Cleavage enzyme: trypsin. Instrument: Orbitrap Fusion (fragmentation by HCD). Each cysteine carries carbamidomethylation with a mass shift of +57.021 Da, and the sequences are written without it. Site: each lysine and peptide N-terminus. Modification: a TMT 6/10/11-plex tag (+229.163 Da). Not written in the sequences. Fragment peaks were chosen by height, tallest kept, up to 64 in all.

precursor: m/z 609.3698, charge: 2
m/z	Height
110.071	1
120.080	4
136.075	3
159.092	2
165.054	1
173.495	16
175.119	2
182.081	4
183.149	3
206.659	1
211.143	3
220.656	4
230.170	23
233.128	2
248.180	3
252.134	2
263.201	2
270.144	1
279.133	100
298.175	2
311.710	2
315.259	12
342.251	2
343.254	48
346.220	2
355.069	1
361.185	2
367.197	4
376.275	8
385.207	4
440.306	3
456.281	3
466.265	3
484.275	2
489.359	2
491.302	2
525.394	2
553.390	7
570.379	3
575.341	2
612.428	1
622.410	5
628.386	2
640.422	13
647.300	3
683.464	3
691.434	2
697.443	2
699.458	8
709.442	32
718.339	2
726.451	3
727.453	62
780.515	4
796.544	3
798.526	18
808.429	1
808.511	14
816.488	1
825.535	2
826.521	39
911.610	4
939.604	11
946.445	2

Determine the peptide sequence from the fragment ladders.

The precursor at m/z 609.3698, charge 2+, has a neutral mass of 1216.725 Da.

b ions, from the N-terminus, starting at a proton (1.007):
b1 343.254: +342.247 = L/I with the terminal +229.16
b2 440.306: +97.052 = P
b3 553.390: +113.084 = L/I
b4 640.422: +87.032 = S
b5 727.453: +87.031 = S
b6 826.521: +99.068 = V
b7 939.604: +113.083 = L/I
Between the last b ion and the whole peptide (MH+ - H2O): 260.12 = a gap, perhaps L/I + M(+15.99), or P + Y

The steps fix LPLSSVL(260.12 Da), where a mass stands for residues that they leave open. L is written for L/I.

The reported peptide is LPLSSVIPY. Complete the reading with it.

Gap 260.12 -> PY (260.116)
Total: 1216.727 Da calculated, 1216.725 Da from the precursor.

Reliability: 0.99
Interpreted peaks: 136.075 imm(Y) | 182.081 y1 | 183.149 PL-CO internal | 211.143 PL internal | 230.170 cleaved tag | 279.133 y2 | 298.175 PLS internal | 315.259 a1 | 343.254 b1 | 385.207 PLSS internal | 440.306 b2 | 484.275 PLSSV internal | 525.394 a3 | 553.390 b3 | 612.428 a4 | 622.410 b4-H2O | 640.422 b4 | 699.458 a5 | 709.442 b5-H2O | 727.453 b5 | 798.526 a6 | 808.511 b6-H2O | 826.521 b6 | 911.610 a7 | 939.604 b7